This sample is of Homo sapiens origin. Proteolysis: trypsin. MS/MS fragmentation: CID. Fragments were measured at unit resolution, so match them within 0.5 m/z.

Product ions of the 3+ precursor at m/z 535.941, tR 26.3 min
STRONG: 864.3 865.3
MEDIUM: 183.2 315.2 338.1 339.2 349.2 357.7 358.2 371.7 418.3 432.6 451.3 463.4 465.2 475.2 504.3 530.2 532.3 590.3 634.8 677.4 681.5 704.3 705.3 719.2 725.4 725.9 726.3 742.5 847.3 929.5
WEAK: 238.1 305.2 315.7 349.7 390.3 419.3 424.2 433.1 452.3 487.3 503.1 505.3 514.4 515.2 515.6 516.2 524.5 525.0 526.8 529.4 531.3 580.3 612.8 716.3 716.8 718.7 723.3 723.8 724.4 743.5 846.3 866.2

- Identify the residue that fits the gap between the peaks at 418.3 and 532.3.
  Between the peaks lies a gap of 114.0, matching asparagine (N), for which the residue mass is 114.0.

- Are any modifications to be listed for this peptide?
  Yes, record a TMTpro tag on the N-terminus and carbamidomethylation on C5.

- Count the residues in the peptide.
  10 amino acid residues.

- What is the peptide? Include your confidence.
  [TMTpro]-INPIC[Carbamidomethyl]NDHYR - firm

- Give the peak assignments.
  [(338.1, "y2"), (475.2, "y3"), (590.3, "y4"), (704.3, "y5"), (864.3, "y6"), (432.6, "y6++"), (418.3, "b1"), (532.3, "b2"), (315.2, "b3++"), (742.5, "b4"), (634.8, "b8++"), (847.3, "y6-NH3"), (514.4, "b2-H2O"), (725.4, "b4-NH3"), (390.3, "a1"), (504.3, "a2"), (530.2, "prec-H2O+++"), (419.3, "b1 iso1"), (705.3, "y5 iso1"), (743.5, "b4 iso1"), (865.3, "y6 iso1")]

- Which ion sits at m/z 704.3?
  m/z 704.3: y5, the last 5 residues (NDHYR), charge 1+.